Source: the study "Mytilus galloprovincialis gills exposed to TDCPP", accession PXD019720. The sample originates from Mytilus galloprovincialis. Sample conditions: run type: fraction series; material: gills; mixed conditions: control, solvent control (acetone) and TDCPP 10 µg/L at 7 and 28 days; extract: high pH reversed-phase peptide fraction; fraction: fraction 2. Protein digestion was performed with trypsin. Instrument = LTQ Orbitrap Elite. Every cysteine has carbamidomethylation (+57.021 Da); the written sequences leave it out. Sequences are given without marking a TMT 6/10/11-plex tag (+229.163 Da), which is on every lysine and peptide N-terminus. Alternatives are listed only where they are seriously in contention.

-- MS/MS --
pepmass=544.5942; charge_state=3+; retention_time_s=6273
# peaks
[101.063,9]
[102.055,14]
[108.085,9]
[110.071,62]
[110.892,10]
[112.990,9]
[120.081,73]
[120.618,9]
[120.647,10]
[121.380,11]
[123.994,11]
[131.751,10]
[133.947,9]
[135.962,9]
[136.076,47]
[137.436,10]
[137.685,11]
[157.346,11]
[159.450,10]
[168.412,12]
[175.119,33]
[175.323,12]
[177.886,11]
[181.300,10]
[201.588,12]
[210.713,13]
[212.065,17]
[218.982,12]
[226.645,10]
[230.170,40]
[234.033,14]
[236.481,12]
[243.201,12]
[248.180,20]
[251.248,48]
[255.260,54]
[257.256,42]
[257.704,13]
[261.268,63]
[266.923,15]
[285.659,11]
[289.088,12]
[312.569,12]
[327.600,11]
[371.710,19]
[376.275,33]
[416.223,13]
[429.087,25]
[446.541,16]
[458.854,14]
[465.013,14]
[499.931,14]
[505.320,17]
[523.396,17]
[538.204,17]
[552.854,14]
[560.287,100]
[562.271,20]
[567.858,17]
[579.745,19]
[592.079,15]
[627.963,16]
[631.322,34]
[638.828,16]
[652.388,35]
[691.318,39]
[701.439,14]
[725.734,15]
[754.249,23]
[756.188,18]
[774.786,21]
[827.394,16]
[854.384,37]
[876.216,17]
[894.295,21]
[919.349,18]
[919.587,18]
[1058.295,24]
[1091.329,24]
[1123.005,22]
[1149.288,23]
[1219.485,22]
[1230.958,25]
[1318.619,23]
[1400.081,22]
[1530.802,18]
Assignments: b4 560.287, immonium F 120.081, immonium Y 136.076, whole tag 230.170, y5 691.318, y6 854.384, b5 631.322, y1 175.119, y4 562.271, immonium E 102.055
Sequence: SAGDAFYENCIR (confident)
Elemental formula: C67[13C]4H107N18[15N]O23S
Theoretical neutral mass: 1630.7612 Da
Matched intensity: 24%
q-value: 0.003
Order taken from the database: S1-D4, N9-I11